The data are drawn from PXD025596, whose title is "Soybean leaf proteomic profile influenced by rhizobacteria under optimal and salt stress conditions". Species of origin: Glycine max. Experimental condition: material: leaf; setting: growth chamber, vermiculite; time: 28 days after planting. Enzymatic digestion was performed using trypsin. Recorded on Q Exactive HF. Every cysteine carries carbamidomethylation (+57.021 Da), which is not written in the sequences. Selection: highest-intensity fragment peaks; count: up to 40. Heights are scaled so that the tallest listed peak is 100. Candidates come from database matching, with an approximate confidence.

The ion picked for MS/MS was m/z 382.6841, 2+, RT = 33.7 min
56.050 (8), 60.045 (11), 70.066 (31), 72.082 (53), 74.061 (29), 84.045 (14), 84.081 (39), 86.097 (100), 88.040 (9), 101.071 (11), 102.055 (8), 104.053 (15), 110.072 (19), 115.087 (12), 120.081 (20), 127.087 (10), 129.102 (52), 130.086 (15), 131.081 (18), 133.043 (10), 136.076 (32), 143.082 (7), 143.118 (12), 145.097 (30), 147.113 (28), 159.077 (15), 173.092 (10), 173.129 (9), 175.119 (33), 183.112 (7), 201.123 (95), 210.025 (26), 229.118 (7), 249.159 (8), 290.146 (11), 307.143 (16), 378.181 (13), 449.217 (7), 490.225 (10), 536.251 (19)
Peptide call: DLSAACK
Chance of being right: 0.98
Other candidates: none close
PTMs: only the fixed ones
Theoretical neutral mass: 763.3534 Da
Explained intensity: 48%
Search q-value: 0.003
Residues the ladder does not order: D1-L2
Peak assignments:
ion	m/z
y1	147.113
y2	307.143
y3	378.181
y4	449.217
y5	536.251
b2	229.118
y1-18	129.102
y1-17	130.086
a1	88.040
a2	201.123
imm(S)	60.045
imm(K-17)	84.081
imm(L/I)	86.097
imm(C(cam))	133.043